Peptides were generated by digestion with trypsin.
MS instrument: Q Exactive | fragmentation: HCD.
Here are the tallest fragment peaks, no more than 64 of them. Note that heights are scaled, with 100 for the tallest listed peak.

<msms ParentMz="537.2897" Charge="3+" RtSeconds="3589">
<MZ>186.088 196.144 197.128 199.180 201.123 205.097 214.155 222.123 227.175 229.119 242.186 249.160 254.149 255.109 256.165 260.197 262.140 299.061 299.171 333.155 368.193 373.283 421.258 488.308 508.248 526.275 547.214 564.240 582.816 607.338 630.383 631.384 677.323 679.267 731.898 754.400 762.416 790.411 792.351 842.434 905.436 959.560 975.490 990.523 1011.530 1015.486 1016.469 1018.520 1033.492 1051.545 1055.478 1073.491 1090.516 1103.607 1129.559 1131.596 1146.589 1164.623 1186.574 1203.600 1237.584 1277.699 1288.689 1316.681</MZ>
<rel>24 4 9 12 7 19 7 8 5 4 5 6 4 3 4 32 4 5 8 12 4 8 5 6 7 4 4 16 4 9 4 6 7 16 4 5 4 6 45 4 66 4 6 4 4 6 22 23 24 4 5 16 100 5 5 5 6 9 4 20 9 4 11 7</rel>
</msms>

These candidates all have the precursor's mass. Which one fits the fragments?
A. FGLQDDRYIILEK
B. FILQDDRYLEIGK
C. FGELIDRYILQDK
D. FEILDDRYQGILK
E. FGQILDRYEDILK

Answer: E
The matched b and y ions number 4 for A, 3 for B, 3 for C, 4 for D and 12 for E.

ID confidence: almost certain
Peaks accounted for: 205.097: b(2); 242.186: y(2)-H2O; 260.197: y(2); 333.155: b(3); 373.283: y(3); 488.308: y(4); 526.275: y(8)++; 582.816: y(9)++; 731.898: y(12)++; 1051.545: y(8); 1164.623: y(9); 1237.584: b(10); 1277.699: y(10)